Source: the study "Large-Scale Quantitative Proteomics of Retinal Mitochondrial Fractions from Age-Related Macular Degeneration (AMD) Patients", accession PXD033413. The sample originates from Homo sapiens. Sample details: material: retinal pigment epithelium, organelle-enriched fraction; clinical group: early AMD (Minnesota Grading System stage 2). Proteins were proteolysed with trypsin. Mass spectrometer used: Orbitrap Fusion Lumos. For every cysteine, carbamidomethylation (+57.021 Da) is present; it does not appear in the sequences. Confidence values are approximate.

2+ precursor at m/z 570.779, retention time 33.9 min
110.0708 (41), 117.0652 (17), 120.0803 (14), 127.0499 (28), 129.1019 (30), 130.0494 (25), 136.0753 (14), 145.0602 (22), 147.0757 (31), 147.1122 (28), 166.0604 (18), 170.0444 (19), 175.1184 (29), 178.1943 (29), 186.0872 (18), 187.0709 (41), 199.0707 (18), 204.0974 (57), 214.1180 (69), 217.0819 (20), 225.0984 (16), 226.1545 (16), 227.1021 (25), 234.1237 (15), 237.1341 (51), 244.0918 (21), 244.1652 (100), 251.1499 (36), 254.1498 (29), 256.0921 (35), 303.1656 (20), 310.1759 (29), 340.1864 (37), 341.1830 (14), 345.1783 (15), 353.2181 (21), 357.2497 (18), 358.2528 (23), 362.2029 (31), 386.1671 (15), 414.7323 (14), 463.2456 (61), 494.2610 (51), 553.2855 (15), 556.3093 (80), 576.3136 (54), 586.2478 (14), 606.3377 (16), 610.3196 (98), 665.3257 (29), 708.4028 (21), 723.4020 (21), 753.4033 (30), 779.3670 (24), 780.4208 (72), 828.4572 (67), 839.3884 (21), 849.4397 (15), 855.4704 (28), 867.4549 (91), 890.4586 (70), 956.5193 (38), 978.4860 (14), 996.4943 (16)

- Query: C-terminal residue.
  That is lysine (K).

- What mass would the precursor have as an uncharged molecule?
  (m/z − 1.00728) × 2 = 1139.543 Da.

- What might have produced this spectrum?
  - GSESGIFTNTK (prob. 99%)

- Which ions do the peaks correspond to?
  y1 +K 147.1122; y3 +NT 362.2029; y4 +T 463.2456; y5 +F 610.3196; y6 +I 723.4020; y7 +G 780.4208; y8 +S 867.4549; y9 +E 996.4943; b2 +GS 145.0602; y1-H2O 129.1019; y3-NH3 345.1783; y8-H2O 849.4397; y9-H2O 978.4860; b2-H2O 127.0499; b3-H2O 256.0921; a2 117.0652; F immonium 120.0803

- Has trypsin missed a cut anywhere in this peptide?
  No, none.

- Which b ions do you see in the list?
  b2.

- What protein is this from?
  Fibrinogen alpha chain (FGA, P02671), residues 548 to 558.

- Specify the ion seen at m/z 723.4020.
  The peak at m/z 723.4020 is y6: the last 6 residues (IFTNTK), charge 1+.